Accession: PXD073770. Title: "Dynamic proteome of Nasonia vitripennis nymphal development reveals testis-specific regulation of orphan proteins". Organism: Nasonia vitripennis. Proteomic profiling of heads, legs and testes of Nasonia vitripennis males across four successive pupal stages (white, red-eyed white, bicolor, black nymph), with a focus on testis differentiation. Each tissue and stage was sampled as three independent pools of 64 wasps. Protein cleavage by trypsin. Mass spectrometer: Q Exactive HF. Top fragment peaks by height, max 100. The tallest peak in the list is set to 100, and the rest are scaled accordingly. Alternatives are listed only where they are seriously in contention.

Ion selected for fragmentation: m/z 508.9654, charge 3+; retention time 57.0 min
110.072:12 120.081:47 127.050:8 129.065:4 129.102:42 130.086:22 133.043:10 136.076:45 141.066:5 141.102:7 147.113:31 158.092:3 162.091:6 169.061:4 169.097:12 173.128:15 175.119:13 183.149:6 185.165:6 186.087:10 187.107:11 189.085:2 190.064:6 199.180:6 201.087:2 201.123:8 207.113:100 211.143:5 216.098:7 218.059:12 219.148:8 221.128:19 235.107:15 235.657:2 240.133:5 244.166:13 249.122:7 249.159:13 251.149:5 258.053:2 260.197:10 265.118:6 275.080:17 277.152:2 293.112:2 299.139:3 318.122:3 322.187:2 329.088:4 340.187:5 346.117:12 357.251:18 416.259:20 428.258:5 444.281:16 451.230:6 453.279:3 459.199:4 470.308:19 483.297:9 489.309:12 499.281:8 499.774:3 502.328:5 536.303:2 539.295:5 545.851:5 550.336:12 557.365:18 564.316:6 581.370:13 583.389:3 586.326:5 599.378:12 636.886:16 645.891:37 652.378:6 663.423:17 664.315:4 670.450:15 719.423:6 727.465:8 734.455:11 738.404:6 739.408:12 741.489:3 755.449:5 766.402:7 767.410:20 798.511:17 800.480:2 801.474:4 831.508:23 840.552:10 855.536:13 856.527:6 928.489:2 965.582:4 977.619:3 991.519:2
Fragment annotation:
207.113  a2
120.081  immonium F
129.102  y1-H2O
645.891  y11(2+)
147.113  y1
130.086  y1-NH3
636.886  y11-H2O(2+)
235.107  b2
581.370  y10(2+)
599.378  y5
110.072  immonium H
489.309  y8(2+)
840.552  y7
260.197  y2
727.465  y6
451.230  EALH internal
719.423  y12(2+)
545.851  y9(2+)
502.328  y4
340.187  PEL internal
977.619  y8
322.187  ALH internal
Suggested sequence: SFEALHLKPELLK (0.99)
Mods: none
Monoisotopic mass: 1523.8712 Da
Explained intensity: 38%
Protein: RNA helicase (A0A7M7QBS9)
Residues: 90-102
Precursor neutral mass: 1523.874 Da
Order taken from the database: E10-L11